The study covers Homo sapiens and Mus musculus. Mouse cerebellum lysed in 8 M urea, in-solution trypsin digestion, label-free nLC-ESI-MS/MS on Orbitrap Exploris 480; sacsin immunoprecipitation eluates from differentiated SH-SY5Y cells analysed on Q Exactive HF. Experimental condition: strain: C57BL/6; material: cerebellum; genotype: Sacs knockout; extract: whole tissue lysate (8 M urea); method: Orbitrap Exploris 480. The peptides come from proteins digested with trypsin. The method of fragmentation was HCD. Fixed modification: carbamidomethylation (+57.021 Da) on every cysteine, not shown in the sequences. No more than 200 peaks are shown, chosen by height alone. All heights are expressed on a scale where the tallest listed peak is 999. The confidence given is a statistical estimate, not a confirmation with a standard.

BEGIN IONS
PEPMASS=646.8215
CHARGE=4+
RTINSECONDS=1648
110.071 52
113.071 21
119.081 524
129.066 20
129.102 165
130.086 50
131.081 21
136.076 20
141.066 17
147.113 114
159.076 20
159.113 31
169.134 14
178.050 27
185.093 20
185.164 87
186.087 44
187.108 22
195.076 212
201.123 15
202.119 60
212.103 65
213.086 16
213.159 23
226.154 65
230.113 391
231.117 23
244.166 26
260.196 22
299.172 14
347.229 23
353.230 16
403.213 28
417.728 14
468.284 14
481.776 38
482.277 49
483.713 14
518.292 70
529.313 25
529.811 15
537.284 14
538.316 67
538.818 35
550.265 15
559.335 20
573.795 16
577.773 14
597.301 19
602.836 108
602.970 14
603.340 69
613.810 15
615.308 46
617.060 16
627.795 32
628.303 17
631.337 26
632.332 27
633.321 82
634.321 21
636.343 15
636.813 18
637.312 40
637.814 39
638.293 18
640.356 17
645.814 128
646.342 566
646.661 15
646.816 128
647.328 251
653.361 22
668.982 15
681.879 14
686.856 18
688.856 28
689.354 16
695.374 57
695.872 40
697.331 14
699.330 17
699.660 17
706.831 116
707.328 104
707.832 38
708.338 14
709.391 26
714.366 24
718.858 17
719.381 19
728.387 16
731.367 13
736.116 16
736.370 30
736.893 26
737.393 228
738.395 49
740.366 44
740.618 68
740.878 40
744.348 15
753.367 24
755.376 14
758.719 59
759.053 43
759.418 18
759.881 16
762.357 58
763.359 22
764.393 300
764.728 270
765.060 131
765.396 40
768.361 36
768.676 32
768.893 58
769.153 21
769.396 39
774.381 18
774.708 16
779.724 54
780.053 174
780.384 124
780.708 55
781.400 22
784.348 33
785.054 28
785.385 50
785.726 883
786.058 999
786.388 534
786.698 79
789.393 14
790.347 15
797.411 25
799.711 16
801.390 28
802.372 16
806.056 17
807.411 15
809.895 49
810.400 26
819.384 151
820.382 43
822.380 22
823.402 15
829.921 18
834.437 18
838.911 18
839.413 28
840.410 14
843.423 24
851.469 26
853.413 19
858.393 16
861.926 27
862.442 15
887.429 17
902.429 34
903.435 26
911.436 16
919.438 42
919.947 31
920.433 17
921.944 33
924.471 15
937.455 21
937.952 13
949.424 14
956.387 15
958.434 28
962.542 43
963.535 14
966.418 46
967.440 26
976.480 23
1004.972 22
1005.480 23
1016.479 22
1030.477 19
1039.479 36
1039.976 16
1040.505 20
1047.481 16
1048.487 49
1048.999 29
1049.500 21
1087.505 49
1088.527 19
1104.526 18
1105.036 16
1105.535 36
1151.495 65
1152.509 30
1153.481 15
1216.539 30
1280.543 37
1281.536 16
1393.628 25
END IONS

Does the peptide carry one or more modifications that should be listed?
Affirmative: oxidation on M16.

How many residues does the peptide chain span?
Residues: 24.

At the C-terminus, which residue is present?
It is lysine (K).

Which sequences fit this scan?
TQPVREPSAPKLEGQM[Oxidation]GEDGNSIK (prob. 0.99)

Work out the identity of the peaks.
y1-H2O = 129.102; y1-NH3 = 130.086; y1 = 147.113; a2 = 202.119; b2-H2O = 212.103; b2-NH3 = 213.086; b2 = 230.113; b2 isotope = 231.117; y2 = 260.196; a3 = 299.172; y3 = 347.229; int PVR = 353.230; int PKLE = 468.284; y9++ = 483.713; y5 = 518.292; y6-H2O = 615.308; y6 = 633.321; y6 isotope = 634.321; int PKLEGQ = 653.361; b14-H2O++ = 736.893; b14-NH3++ = 737.393; y7-H2O = 744.348; y21+++ = 753.367; y7 = 762.357; y7 isotope = 763.359; y22+++ = 785.726; y22+++ isotope = 786.058; y22+++ 2nd isotope = 786.388; y15++ = 809.895; y15++ isotope = 810.400; y8 = 819.384; y8 isotope = 820.382; y18++ = 937.455; y18++ isotope = 937.952; y9 = 966.418; b18++ = 976.480; y10-CH4SO = 1030.477; y11-CH4SO = 1087.505; y11 = 1151.495; y12-CH4SO = 1216.539; y12 = 1280.543; y12 isotope = 1281.536; y13 = 1393.628

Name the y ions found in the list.
y1, y2, y3, y5, y6, y7, y8, y9, y11, y12, y13, y15, y18, y21 and y22.